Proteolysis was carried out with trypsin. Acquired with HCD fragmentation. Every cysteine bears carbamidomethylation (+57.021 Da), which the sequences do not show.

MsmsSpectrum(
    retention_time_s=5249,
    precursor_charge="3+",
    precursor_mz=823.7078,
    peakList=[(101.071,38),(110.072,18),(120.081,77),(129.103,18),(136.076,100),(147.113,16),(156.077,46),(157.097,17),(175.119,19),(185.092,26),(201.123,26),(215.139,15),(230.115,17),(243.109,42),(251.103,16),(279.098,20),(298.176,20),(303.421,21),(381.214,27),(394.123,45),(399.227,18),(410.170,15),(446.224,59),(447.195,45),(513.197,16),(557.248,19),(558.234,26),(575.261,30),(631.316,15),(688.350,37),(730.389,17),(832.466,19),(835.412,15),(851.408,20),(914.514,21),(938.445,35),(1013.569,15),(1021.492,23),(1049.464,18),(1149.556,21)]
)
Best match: YDDFFLSSTQAQQSYLQGFSH (90%)
Modifications: none
Chemical formula: C112H153N27O37
Calculated monoisotopic mass: 2468.0921 Da
Precursor mass error: +3.8 ppm
Stretches of unproven order: Y1-D2, F4-Q13, G18-F19
Explained peaks: 136.08 (Y immonium) | 120.08 (F immonium) | 156.08 (y1) | 394.12 (b3) | 447.20 (y4) | 243.11 (y2) | 101.07 (Q immonium) | 688.35 (y6) | 938.45 (y8) | 575.26 (y5) | 201.12 (LS internal) | 558.23 (y5-NH3) | 279.10 (b2) | 851.41 (y7) | 557.25 (y5-H2O) | 1049.46 (y9-NH3) | 110.07 (H immonium) | 230.12 (TQ internal) | 251.10 (a2) | 410.17 (DFF internal)